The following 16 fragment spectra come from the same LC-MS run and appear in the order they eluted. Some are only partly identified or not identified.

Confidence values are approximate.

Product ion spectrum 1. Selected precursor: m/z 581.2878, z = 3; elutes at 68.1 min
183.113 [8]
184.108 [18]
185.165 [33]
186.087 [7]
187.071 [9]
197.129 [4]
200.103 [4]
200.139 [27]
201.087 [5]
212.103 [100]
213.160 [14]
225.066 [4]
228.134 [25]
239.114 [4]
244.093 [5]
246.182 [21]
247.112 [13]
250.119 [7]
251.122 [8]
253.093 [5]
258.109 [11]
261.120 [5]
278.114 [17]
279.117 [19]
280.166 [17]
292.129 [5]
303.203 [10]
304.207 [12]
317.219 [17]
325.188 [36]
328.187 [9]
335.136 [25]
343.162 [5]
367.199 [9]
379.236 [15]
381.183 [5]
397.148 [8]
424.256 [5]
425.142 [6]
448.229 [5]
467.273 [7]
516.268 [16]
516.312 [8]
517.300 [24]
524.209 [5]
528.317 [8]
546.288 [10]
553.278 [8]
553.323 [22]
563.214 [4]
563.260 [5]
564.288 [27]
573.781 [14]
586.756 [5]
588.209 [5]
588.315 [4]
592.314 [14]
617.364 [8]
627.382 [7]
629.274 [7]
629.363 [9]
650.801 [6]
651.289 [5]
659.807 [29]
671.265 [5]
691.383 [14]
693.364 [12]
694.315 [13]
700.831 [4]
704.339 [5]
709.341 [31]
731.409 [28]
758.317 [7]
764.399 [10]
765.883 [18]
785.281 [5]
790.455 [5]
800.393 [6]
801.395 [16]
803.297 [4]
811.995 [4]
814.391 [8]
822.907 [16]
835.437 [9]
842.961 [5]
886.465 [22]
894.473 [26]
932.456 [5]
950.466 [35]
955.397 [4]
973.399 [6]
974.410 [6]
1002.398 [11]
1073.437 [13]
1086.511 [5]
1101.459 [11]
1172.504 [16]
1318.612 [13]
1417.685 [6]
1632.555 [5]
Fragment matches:
246.182 y2 +VK
317.219 y3 +A
516.312 y5 +AQ
617.364 y6 +T
731.409 y7 +N
894.473 y8 +Y
516.268 y9^2 +H
573.781 y10^2 +D
1318.612 y12 +GD
659.807 y12^2
1417.685 y13 +V
709.341 y13^2
765.883 y14^2 +I
822.907 y15^2 +N
212.103 b2 +PN
325.188 b3 +I
424.256 b4 +V
563.260 b10^2
650.801 y12-H2O^2
651.289 y12-NH3^2
700.831 y13-NH3^2
814.391 y15-NH3^2
694.315 b7-NH3
184.108 a2
425.142 int. GDDH
Best candidate: PNIVGDDHYNTAQAVK (confidence 0.99)
Modifications: none; Matched intensity: 37%; Cleavages seen: 12 of 15

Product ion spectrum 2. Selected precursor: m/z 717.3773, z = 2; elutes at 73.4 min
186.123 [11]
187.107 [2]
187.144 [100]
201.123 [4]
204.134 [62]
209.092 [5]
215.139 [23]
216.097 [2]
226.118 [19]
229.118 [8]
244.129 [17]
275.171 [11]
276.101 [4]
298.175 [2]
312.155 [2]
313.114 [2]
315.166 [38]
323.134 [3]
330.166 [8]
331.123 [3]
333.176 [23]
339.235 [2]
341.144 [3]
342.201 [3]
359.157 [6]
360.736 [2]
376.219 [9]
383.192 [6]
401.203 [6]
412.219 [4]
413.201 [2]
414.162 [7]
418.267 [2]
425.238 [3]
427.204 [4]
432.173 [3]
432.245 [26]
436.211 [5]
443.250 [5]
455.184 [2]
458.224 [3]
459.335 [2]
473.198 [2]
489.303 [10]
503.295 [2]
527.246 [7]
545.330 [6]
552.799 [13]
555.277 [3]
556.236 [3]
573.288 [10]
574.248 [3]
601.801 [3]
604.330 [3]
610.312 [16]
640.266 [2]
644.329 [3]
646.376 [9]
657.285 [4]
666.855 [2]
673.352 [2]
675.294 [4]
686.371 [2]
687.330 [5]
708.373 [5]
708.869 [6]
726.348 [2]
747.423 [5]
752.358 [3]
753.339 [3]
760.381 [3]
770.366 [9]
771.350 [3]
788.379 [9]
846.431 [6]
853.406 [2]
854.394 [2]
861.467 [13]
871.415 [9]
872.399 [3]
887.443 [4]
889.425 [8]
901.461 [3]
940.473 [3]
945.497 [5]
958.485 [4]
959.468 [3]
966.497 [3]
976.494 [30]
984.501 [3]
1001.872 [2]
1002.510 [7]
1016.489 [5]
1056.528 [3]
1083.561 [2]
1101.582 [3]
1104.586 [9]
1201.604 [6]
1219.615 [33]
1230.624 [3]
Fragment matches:
204.134 y2 +GK
333.176 y3 +E
432.245 y4 +V
545.330 y5 +I
646.376 y6 +T
747.423 y7 +T
861.467 y8 +N
976.494 y9 +D
1104.586 y10 +K
552.799 y10^2
1219.615 y11 +D
610.312 y11^2
666.855 y12^2 +I
215.139 b2 +TI
330.166 b3 +D
573.288 b5 +KD
687.330 b6 +N
788.379 b7 +T
889.425 b8 +T
1002.510 b9 +I
1101.582 b10 +V
1230.624 b11 +E
644.329 b12^2 +G
186.123 y2-H2O
187.107 y2-NH3
315.166 y3-H2O
958.485 y9-H2O
959.468 y9-NH3
1201.604 y11-H2O
601.801 y11-NH3^2
312.155 b3-H2O
555.277 b5-H2O
770.366 b7-H2O
771.350 b7-NH3
871.415 b8-H2O
872.399 b8-NH3
436.211 b8-H2O^2
984.501 b9-H2O
1083.561 b10-H2O
187.144 a2
760.381 a7
708.373 p-H2O^2
708.869 p-NH3^2
201.123 int. ID-CO
216.097 int. NT
229.118 int. ID
244.129 int. DK
313.114 int. DNT-H2O
331.123 int. DNT
342.201 int. IVE
359.157 int. DKD
432.173 int. DNTT
443.250 int. TIVE
473.198 int. DKDN
Best candidate: TIDKDNTTIVEGK (confidence 0.99)
Modifications: none; Matched intensity: 76%; Cleavages seen: 12 of 12

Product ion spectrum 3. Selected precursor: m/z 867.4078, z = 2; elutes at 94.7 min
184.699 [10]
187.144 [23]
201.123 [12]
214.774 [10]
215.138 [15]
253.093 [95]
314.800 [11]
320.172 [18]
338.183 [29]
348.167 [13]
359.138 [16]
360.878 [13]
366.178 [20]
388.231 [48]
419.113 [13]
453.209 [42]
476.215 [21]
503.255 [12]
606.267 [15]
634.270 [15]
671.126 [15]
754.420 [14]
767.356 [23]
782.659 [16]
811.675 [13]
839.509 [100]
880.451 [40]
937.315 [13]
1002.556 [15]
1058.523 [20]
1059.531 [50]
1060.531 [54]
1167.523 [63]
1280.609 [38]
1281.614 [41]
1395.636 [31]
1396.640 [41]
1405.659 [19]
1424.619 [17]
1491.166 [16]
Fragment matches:
388.231 y3 +VNR
503.255 y4 +D
880.451 y7 +TYI
1167.523 y10 +GDD
1280.609 y11 +I
1395.636 y12 +D
201.123 b2 +SI
338.183 b3 +H
453.209 b4 +D
320.172 b3-H2O
366.178 int. IHD
1281.614 y11+i
1396.640 y12+i
Best candidate: SIHDIGDDTYIDVNR picked at isotope +1 (confidence 0.99)
Modifications: none; Matched intensity: 40%; Cleavages seen: 7 of 14

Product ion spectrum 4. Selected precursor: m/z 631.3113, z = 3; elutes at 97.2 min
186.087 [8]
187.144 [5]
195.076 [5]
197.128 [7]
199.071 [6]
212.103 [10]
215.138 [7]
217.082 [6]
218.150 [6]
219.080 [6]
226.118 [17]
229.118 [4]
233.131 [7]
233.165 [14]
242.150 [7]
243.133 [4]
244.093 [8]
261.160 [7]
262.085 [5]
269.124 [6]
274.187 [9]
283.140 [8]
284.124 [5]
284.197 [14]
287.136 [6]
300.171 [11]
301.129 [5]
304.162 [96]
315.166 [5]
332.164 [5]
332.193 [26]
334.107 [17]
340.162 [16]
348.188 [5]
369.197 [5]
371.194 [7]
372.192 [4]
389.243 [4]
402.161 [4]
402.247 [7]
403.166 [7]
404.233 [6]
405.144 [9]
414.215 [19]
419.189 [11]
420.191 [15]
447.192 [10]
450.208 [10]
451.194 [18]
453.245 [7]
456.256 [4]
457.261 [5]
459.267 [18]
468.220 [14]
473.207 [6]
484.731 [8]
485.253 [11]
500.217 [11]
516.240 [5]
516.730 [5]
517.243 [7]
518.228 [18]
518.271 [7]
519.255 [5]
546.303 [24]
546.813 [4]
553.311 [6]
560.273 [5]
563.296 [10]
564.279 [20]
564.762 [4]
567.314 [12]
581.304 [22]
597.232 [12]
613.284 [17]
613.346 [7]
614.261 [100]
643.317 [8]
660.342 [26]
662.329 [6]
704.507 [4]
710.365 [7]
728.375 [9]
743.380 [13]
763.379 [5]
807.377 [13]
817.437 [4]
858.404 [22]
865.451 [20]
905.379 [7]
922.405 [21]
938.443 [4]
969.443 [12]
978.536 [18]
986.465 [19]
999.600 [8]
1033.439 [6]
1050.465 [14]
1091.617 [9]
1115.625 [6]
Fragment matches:
274.187 y2 +VR
402.247 y3 +Q
459.267 y4 +G
546.303 y5 +S
660.342 y6 +N
807.377 y7 +M(ox)
922.405 y8 +D
1050.465 y9 +Q
186.087 b2 +QG
340.162 b4 +GP
468.220 b5 +Q
581.304 b6 +I
728.375 b7 +F
643.317 y6-NH3
743.380 y7-CH4SO
858.404 y8-CH4SO
905.379 y8-NH3
986.465 y9-CH4SO
1033.439 y9-NH3
516.730 y9-H2O^2
450.208 b5-H2O
451.194 b5-NH3
563.296 b6-H2O
564.279 b6-NH3
710.365 b7-H2O
553.311 a6
212.103 int. GGP
283.140 int. GPQ
Best candidate: QGGPQIFIQDM(ox)NSGQVR picked at isotope +1 (confidence 0.99)
Modifications: oxidation on M11; Matched intensity: 32%; Cleavages seen: 13 of 16

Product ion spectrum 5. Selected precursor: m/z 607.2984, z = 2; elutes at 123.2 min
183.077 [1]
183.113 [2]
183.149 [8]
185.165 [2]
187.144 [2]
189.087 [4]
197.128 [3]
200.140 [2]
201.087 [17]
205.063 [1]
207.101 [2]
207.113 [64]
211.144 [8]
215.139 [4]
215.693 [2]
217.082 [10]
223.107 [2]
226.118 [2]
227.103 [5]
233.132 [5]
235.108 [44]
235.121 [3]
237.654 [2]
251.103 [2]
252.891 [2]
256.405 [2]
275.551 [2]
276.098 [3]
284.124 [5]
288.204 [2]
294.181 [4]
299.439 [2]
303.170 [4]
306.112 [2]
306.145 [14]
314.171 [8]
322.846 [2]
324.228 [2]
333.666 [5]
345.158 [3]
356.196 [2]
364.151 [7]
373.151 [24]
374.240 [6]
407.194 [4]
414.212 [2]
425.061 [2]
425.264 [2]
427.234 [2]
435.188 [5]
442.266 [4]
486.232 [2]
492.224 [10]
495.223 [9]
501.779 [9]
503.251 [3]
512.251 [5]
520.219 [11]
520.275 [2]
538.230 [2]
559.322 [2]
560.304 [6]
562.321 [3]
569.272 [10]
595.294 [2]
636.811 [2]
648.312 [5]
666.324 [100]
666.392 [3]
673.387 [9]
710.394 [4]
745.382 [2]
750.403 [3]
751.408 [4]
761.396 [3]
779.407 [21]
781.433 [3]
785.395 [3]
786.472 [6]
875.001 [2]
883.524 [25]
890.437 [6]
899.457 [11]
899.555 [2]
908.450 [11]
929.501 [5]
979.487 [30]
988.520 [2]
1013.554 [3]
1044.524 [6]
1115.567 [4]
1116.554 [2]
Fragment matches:
294.181 y2 +FK
512.251 y3 +W(diox)
569.272 y4 +G
666.324 y5 +P
333.666 y5^2
779.407 y6 +L
908.450 y7 +E
979.487 y8 +A
235.108 b2 +AY
306.145 b3 +A
435.188 b4 +E
495.223 y3-NH3
890.437 y7-H2O
207.113 a2
407.194 a4
183.077 int. AE-H2O
183.149 int. LP-CO
201.087 int. AE
211.144 int. LP
276.098 int. GW(diox)
314.171 int. AEL
364.151 int. YAE
373.151 int. PGW(diox)
486.232 int. LPGW(diox)
520.219 int. PGW(diox)F
Best candidate: AYAELPGW(diox)FK (confidence 0.90)
Modifications: dioxidation on W8; Matched intensity: 63%; Cleavages seen: 7 of 9

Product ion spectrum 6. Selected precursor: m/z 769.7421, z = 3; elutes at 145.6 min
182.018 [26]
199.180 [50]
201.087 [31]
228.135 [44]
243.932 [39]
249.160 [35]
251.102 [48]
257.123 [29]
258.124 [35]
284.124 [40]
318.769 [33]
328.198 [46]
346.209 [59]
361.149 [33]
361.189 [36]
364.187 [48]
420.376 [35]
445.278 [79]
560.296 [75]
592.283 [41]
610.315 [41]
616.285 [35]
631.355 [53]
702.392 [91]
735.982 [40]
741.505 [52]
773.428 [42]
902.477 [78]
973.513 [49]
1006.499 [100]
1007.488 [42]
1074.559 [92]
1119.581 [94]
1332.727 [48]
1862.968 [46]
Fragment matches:
346.209 y3 +QAK
445.278 y4 +V
631.355 y5 +W
702.392 y6 +A
773.428 y7 +A
902.477 y8 +E
973.513 y9 +A
1074.559 y10 +T
1006.499 b9
1119.581 b10 +L
560.296 b10^2
328.198 y3-H2O
361.189 b3-H2O
201.087 int. AE
228.135 int. LN
251.102 int. SY
258.124 int. AW
364.187 int. SYL
Best candidate: KSYLNAQSNLLTAEAAWVQAK picked at isotope +1 (confidence 0.99)
Modifications: none; Matched intensity: 62%; Cleavages seen: 10 of 20

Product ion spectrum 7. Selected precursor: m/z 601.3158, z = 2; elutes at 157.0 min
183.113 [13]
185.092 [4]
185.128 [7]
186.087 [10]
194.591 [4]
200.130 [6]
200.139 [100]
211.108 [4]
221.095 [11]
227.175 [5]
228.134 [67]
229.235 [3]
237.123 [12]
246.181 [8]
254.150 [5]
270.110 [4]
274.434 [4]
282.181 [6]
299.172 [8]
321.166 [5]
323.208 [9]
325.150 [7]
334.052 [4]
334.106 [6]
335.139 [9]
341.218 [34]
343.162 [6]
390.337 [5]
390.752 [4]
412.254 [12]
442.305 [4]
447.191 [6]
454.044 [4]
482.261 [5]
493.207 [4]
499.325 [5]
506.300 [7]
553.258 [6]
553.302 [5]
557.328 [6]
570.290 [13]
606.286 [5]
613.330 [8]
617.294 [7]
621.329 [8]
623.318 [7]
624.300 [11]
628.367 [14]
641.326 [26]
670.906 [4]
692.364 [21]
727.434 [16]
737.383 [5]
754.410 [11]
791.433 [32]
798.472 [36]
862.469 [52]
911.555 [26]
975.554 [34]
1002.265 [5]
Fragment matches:
221.095 y2 +AM
335.139 y3 +N
185.092 b2 +PS
343.162 b4 +GT
570.290 b6 +LN
641.326 b7 +A
754.410 b8 +I
325.150 b4-H2O
553.258 b6-NH3
623.318 b7-H2O
624.300 b7-NH3
737.383 b8-NH3
613.330 a7
Best candidate: PSGTLNAIINAM (confidence 0.90)
Modifications: none; Matched intensity: 16%; Cleavages seen: 7 of 11

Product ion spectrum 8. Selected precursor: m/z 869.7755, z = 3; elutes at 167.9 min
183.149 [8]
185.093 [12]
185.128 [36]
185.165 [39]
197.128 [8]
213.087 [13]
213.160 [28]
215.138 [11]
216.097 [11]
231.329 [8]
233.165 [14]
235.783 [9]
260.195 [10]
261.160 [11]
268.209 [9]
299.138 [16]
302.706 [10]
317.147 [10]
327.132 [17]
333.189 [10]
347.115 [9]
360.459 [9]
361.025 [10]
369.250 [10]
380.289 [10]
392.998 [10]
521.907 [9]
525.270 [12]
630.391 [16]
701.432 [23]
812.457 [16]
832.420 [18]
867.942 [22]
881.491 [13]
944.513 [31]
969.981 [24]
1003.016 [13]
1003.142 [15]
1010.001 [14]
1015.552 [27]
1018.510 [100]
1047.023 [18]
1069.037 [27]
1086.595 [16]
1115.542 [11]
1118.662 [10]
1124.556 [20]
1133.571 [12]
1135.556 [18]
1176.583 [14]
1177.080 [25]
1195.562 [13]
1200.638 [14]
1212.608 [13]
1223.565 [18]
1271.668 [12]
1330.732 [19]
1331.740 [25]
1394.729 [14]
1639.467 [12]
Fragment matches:
333.189 y3 +ASR
630.391 y6 +ALL
701.432 y7 +A
944.513 y9 +NE
1015.552 y10 +A
1086.595 y11 +A
1200.638 y12 +N
1271.668 y13 +A
832.420 y17^2
867.942 y18^2 +A
969.981 y20^2 +GF
1018.510 y21^2 +P
1069.037 y22^2 +T
1176.583 y24^2 +SQ
185.128 b2 +AL
1223.565 b13
812.457 y8-H2O
1010.001 y21-NH3^2
1124.556 y23-NH3^2
1195.562 a13
216.097 int. SQ
317.147 int. SQT
369.250 int. AALL
1177.080 y24^2+i
Best candidate: ALASQTPGFAGAEIANAANEAALLASR with a sodium ion in place of a proton (+21.982 Da); the site is not settled (confidence 0.90)

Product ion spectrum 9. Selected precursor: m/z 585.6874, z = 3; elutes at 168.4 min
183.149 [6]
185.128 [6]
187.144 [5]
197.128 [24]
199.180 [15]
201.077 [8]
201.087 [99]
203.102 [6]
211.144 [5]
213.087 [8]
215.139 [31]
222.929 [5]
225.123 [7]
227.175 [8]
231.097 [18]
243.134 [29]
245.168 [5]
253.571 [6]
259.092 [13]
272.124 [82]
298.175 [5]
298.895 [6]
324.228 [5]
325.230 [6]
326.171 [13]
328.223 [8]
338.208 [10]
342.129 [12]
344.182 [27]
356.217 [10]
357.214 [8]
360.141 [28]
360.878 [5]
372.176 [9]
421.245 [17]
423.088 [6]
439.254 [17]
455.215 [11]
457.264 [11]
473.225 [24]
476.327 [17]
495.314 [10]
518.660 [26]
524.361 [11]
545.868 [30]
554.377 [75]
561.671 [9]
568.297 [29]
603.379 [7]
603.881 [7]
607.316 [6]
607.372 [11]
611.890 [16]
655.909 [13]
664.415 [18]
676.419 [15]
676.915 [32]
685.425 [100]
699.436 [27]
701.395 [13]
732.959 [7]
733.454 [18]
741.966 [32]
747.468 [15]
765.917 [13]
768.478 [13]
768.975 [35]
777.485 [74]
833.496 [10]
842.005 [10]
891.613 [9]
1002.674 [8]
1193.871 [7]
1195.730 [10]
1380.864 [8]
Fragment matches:
554.377 y9^2
611.890 y10^2 +D
685.425 y11^2 +F
741.966 y12^2 +I
777.485 y13^2 +A
518.660 y13^3
842.005 y14^2 +E
561.671 y14^3
201.087 b2 +AE
272.124 b3 +A
545.868 y9-NH3^2
603.379 y10-NH3^2
676.419 y11-H2O^2
676.915 y11-NH3^2
732.959 y12-H2O^2
733.454 y12-NH3^2
768.478 y13-H2O^2
768.975 y13-NH3^2
833.496 y14-NH3^2
183.149 int. PL-CO
185.128 int. AI
199.180 int. II-CO
211.144 int. PL
227.175 int. II
603.881 y10-NH3^2+i
Best candidate: AEAIFDLRPLAIIRR picked at isotope +1 (confidence 0.90)
Modifications: none; Matched intensity: 54%; Cleavages seen: 6 of 14

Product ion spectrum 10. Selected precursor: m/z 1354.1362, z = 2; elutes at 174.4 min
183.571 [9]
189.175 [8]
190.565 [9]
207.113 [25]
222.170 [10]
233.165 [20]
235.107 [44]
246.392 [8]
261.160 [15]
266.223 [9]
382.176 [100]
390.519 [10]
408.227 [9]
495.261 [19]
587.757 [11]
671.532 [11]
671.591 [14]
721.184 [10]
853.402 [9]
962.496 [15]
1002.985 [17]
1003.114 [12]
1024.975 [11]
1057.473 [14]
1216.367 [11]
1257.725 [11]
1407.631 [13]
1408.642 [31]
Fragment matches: -
Best candidate: no confident match

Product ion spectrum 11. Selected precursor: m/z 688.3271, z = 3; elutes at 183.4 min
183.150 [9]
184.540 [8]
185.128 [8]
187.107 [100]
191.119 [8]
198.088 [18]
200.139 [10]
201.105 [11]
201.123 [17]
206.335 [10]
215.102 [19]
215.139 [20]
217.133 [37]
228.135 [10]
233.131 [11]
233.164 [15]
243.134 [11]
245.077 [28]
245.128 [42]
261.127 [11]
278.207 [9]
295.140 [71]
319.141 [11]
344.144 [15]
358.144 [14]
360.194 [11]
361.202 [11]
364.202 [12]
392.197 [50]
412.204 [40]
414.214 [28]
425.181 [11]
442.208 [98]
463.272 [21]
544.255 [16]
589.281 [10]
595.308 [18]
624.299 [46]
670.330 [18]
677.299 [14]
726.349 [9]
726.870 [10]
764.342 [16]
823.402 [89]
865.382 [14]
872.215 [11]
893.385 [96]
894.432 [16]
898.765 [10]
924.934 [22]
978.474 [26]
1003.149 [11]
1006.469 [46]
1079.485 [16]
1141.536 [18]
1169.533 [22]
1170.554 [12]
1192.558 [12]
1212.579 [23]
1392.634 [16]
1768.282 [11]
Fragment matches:
595.308 y5
726.349 y6 +M
823.402 y7 +P
412.204 y7^2
894.432 y8 +A
1392.634 y12
924.934 y16^2
215.102 b2 +DV
893.385 b8
1006.469 b9 +I
1169.533 b10 +Y
200.139 y2-H2O
201.123 y2-NH3
187.107 a2
978.474 a9
1141.536 a10
344.144 int. VDE
358.144 int. PME
677.299 int. PMETFA
Best candidate: DVDEVIAEIYAPMETFAK with a sodium ion in place of a proton (+21.982 Da) (unlocalised) (confidence 0.40)

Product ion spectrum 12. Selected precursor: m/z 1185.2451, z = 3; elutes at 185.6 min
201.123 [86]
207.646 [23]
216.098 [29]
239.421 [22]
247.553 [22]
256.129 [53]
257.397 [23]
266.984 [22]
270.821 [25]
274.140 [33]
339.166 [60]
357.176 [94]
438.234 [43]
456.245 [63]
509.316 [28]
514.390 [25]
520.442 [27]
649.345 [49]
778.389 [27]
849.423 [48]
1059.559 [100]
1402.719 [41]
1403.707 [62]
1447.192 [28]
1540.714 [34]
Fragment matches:
649.345 y5
778.389 y6 +E
849.423 y7 +A
1059.559 y9 +PL
1402.719 y12 +QTN
201.123 b2 +TV
357.176 b4-H2O
456.245 b5-H2O
216.098 int. SQ
256.129 int. VSS-H2O
274.140 int. VSS
Best candidate: TVSSVVSSFFATSQLSQFMDQTNPLAEMTNKR picked at isotope +2 (confidence 0.55)

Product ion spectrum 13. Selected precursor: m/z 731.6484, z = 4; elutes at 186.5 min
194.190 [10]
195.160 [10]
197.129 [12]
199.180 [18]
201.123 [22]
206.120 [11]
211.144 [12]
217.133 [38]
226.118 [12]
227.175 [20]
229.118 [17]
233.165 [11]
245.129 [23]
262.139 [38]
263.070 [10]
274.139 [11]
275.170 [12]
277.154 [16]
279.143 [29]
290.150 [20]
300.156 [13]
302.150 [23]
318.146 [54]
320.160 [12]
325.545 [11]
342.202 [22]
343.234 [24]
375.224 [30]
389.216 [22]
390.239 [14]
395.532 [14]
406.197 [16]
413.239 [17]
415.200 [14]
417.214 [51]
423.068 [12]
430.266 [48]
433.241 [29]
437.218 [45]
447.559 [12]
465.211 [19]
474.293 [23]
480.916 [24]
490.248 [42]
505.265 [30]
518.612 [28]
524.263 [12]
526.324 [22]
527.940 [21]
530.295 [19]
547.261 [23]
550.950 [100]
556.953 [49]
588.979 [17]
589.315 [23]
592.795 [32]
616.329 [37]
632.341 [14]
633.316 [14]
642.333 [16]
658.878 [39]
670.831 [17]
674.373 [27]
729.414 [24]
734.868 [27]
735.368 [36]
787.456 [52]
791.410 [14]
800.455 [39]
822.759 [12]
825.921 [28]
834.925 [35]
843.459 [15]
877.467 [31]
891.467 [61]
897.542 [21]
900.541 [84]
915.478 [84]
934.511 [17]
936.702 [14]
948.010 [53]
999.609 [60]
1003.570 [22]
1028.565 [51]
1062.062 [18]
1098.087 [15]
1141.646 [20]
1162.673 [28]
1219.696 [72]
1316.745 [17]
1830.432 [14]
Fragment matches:
343.234 y3 +PVK
430.266 y4 +S
616.329 y6 +AD
729.414 y7 +L
800.455 y8 +A
915.478 y9 +D
1028.565 y10 +I
1141.646 y11 +L
279.143 b4^2
524.263 b8^2
592.795 b9^2 +H
395.532 b9^3
642.333 b10^2 +V
447.559 b11^3 +G
734.868 b12^2 +Q
490.248 b12^3
791.410 b13^2 +I
527.940 b13^3
834.925 b14^2 +S
556.953 b14^3
891.467 b15^2 +L
948.010 b16^2 +L
632.341 b16^3
1062.062 b18^2 +ID
413.239 y4-NH3
300.156 y6-NH3^2
320.160 b5-NH3^2
633.316 b10-H2O^2
825.921 b14-H2O^2
342.202 int. LID
735.368 b12^2+i
Best candidate: RREDVVEYHVGQISLLIDALADSPVK picked at isotope +1 (confidence 0.99)
Modifications: none; Matched intensity: 38%; Cleavages seen: 16 of 25

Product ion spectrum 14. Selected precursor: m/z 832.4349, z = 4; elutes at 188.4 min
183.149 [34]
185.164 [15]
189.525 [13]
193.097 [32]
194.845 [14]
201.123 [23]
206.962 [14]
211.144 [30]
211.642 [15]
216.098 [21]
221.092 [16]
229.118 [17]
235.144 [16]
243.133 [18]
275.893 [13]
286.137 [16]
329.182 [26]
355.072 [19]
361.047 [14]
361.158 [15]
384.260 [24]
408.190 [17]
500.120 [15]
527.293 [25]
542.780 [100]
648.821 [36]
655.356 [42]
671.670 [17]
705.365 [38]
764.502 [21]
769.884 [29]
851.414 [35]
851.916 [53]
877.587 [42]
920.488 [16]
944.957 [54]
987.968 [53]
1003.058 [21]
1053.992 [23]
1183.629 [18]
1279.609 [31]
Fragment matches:
655.356 y5
542.780 y9^2
648.821 y11^2 +PD
705.365 y12^2 +L
769.884 y13^2 +E
851.414 y14^2 +Y
987.968 y16^2 +SW
384.260 b4
764.502 b8
877.587 b9 +L
1279.609 y11-NH3
211.144 b2-NH3
201.123 int. VE-CO
229.118 int. VE
243.133 int. EL
851.916 y14^2+i
Best candidate: KVGVPILGLVENMSWYELPDGTRDYIFGR picked at isotope +2 (confidence 0.90)
Modifications: none; Matched intensity: 54%; Cleavages seen: 10 of 28

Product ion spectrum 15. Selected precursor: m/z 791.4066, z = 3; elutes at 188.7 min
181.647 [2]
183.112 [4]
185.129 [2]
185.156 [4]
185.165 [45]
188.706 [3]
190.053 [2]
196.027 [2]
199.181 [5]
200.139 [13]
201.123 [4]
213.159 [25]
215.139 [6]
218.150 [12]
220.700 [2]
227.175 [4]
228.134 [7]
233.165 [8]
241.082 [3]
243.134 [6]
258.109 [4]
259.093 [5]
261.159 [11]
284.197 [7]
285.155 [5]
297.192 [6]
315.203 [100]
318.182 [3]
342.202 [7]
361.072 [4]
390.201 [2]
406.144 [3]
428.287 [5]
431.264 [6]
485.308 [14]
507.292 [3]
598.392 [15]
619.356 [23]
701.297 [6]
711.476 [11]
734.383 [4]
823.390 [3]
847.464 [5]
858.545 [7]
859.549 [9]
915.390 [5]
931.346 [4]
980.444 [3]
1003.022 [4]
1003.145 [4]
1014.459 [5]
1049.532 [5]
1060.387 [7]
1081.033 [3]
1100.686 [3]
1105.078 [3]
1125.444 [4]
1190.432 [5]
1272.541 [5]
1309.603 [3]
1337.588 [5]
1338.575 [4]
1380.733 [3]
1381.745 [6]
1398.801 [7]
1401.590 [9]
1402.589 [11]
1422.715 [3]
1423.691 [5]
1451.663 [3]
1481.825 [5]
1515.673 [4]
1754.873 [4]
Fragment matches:
218.150 y2 +AK
315.203 y3 +P
428.287 y4 +I
485.308 y5 +G
598.392 y6 +L
711.476 y7 +L
858.545 y8 +F
213.159 b2 +VL
342.202 b3 +E
915.390 b7
1014.459 b8 +V
1272.541 b10 +EE
1401.590 b11 +E
200.139 y2-H2O
201.123 y2-NH3
297.192 y3-H2O
1337.588 b11-CH4SO
185.165 a2
199.181 int. LL-CO
215.139 int. LE-CO
227.175 int. LL
233.165 int. LF-CO
241.082 int. EE-H2O
243.134 int. LE
259.093 int. EE
261.159 int. LF
284.197 int. LLG
390.201 int. LEF
431.264 int. FLLG
1402.589 b11+i
Best candidate: VLEFM(ox)QEVEEELFLLGIPAK plus a sodium ion in place of a proton (+21.982 Da), site not determined (confidence 0.90)

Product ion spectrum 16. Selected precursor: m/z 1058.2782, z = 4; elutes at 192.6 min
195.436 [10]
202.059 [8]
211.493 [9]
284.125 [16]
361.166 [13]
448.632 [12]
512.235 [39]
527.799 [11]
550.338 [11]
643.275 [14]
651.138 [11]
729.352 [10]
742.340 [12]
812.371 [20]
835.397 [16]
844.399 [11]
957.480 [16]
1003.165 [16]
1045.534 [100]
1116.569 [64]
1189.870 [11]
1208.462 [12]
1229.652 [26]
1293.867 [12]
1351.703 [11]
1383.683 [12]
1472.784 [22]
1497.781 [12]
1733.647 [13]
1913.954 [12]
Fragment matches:
835.397 y7
1045.534 y9 +PI
1116.569 y10 +A
1229.652 y11 +I
844.399 b9-H2O
957.480 b10-H2O
284.125 int. PEG
512.235 int. PEGVE
643.275 int. PEGVEM
Best candidate: TTDVTGSVTLPEGVEMVMPGDNLSIDVELIAPIAMEESLR picked at isotope +1 (confidence 0.55)

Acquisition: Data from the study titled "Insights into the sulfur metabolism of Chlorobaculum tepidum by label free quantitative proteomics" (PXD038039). Taxon: Chlorobaculum tepidum TLS. Experimental condition: material: whole cell lysate; time: 40 hours post incubation. Proteolysis was carried out with trypsin. Fragmentation used: HCD.